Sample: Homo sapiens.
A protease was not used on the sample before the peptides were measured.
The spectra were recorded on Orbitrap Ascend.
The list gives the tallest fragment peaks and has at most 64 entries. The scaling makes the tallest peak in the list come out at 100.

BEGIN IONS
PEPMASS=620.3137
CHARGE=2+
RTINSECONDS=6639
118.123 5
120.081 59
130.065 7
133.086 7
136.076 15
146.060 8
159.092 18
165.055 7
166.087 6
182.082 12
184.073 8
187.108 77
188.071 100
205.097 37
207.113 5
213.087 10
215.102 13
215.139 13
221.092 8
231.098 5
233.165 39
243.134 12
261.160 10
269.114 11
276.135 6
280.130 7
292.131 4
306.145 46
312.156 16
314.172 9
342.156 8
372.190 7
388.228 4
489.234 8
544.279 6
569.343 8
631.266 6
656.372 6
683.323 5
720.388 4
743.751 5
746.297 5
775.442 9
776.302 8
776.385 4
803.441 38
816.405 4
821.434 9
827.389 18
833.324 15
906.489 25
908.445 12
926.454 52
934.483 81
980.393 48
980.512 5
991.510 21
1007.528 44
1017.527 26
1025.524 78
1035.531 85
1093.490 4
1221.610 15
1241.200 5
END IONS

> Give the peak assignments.
205.10 -> y1, 306.15 -> y2, 827.39 -> y6, 926.45 -> y7, 1025.52 -> y8, 215.10 -> b2, 314.17 -> b3, 569.34 -> b5, 656.37 -> b6, 803.44 -> b7, 934.48 -> b8, 1035.53 -> b9, 908.45 -> y7-H2O, 1017.53 -> b9-H2O, 187.11 -> a2, 775.44 -> a7, 906.49 -> a8, 1007.53 -> a9, 120.08 -> F immonium, 159.09 -> W immonium

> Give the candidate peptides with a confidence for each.
DVVVRSFMTW [secure]

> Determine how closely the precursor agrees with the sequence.
Expected m/z 620.3132; deviation +0.9 ppm.

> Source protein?
Mediator of RNA polymerase II transcription subunit 27 (MED27, Q6P2C8), residues 260 to 269.

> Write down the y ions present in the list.
y1, y2, y6, y7 and y8.

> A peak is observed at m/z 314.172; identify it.
The peak at m/z 314.172 comes from b3, that is, the first 3 residues (DVV), charge 1+.